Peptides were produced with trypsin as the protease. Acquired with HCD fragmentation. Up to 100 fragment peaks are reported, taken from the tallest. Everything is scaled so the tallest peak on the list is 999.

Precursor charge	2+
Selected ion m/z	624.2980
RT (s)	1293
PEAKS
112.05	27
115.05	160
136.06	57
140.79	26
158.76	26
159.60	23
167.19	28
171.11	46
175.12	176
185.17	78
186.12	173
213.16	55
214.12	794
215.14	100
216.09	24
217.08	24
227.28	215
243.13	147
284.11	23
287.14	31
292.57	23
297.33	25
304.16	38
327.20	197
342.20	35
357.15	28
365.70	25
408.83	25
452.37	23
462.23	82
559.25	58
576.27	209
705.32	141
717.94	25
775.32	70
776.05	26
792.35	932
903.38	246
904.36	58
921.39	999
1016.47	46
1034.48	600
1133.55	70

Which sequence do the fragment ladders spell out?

The 2+ precursor at m/z 624.2980 corresponds to a neutral mass of 1246.581 Da.

Beginning at water plus a proton (19.018), read the y ions from the C-terminus:
y1 175.12: +156.10 = R
y2 304.16: +129.04 = E
y4 462.23: +158.07 = a gap that may be A + S, or G + T (this step gives no order)
y5 576.27: +114.04 = N
y6 705.32: +129.05 = E
y7 792.35: +87.03 = S
y8 921.39: +129.04 = E
y9 1034.48: +113.09 = L/I
y10 1133.55: +99.07 = V
Going from the last y ion to the whole peptide (MH+): 114.04 = tentatively N, or G + G

b ladder (N-terminus first), start = proton (1.007):
b 115.05: +114.04 = tentatively N, or G + G
b 214.12: +99.07 = V
b 327.20: +113.08 = L/I

Partial sequence: <114.04>VLESEN<158.07>ER. Leu and Ile weigh the same, so both are written L.

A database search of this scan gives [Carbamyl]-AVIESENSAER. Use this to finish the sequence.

114.04 = [Carbamyl]-A (calculated 114.043)
158.07 = SA (calculated 158.069)
The whole peptide comes to 1246.579 Da, against 1246.581 measured.

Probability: 0.85
Assignments: y1 175.12 | y2 304.16 | y4 462.23 | y5 576.27 | y6 705.32 | y7 792.35 | y8 921.39 | y9 1034.48 | y10 1133.55 | b1 115.05 | b2 214.12 | b3 327.20 | y2-NH3 287.14 | y5-NH3 559.25 | y7-NH3 775.32 | y8-H2O 903.38 | y8-NH3 904.36 | y9-H2O 1016.47 | a2 186.12 | internal VI-CO 185.17 | internal VI 213.16 | internal IE-CO 215.14 | internal ES 217.08 | internal IE 243.13 | internal VIE 342.20